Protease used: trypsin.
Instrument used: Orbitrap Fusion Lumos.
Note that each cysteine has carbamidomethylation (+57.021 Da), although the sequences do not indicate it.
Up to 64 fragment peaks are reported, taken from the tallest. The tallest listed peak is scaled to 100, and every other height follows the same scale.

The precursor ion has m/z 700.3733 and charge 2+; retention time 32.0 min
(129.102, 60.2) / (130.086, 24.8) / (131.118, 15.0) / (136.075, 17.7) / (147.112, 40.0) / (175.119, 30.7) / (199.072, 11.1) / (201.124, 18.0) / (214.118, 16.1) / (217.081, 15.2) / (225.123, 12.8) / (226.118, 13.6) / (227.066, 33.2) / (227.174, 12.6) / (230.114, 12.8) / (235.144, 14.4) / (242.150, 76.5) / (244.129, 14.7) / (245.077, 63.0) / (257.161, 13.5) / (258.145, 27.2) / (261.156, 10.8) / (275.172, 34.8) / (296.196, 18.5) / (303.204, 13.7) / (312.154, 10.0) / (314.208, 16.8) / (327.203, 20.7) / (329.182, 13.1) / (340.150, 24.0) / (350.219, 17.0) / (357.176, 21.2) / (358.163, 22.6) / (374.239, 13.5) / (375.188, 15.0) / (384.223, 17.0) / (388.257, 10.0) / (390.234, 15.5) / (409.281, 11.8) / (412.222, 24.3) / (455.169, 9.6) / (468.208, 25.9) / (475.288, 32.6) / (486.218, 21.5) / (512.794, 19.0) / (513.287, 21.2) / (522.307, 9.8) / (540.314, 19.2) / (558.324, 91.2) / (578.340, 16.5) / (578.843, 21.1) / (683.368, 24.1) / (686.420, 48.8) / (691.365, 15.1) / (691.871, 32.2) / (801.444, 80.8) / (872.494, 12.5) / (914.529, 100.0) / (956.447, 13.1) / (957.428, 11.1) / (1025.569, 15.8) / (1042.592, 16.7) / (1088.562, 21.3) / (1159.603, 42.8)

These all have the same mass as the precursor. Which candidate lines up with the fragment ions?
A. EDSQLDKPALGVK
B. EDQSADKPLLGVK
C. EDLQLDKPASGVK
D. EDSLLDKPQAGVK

Candidate C: EDLQLDKPASGVK. The matched b and y ions number 4 for A, 4 for B, 12 for C and 5 for D.

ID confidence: almost certain
Fragment assignments: 129.102 (y1-H2O), 130.086 (y1-NH3), 147.112 (y1), 217.081 (a2), 227.066 (b2-H2O), 242.150 (int LQ), 244.129 (int DK), 245.077 (b2), 303.204 (y3), 340.150 (b3-H2O), 357.176 (int DLQ), 358.163 (b3), 384.223 (int KPAS), 390.234 (y4), 468.208 (b4-H2O), 486.218 (b4), 512.794 (y10-H2O++), 513.287 (y10-NH3++), 540.314 (y6-H2O), 558.324 (y6), 578.340 (y11++), 578.843 (y11++ isotope), 686.420 (y7), 691.365 (parent-H2O++), 801.444 (y8), 914.529 (y9), 1025.569 (y10-NH3), 1042.592 (y10)